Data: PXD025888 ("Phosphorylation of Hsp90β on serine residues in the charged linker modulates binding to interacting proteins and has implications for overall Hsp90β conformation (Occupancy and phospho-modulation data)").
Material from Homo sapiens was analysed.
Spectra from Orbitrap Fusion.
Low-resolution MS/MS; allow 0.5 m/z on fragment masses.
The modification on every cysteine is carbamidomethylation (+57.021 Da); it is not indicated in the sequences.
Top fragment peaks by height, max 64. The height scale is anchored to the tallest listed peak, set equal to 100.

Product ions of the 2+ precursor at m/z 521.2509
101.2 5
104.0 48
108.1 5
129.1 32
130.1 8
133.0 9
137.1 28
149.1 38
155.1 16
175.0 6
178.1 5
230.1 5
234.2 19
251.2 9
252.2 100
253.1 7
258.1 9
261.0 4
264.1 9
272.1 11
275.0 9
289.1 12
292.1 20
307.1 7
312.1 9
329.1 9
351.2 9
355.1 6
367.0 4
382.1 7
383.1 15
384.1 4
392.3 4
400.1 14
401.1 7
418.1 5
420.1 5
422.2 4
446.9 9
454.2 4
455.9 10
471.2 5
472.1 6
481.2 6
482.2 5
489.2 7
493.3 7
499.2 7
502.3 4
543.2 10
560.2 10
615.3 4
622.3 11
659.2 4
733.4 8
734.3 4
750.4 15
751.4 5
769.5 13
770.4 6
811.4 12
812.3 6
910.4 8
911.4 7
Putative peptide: MCQEAAVPK[+8.0142] 0.99
Mods: a heavy SILAC label on K9
Formula: C36[13C]6H72N10[15N]2O14S2
Matched intensity: 40%
Backbone bonds with an ion: 8 of 8
Order not fixed by the main ion series: none
Fragment matches: 137.1 = y1-H2O | 155.1 = y1 | 234.2 = y2-H2O | 252.2 = y2 | 264.1 = a2 | 292.1 = b2 | 351.2 = y3 | 420.1 = b3 | 422.2 = y4 | 446.9 = y8-H2O²⁺ | 455.9 = y8²⁺ | 493.3 = y5 | 622.3 = y6 | 733.4 = y7-NH3 | 734.3 = y7-NH3 13C | 750.4 = y7 | 751.4 = y7 13C | 910.4 = y8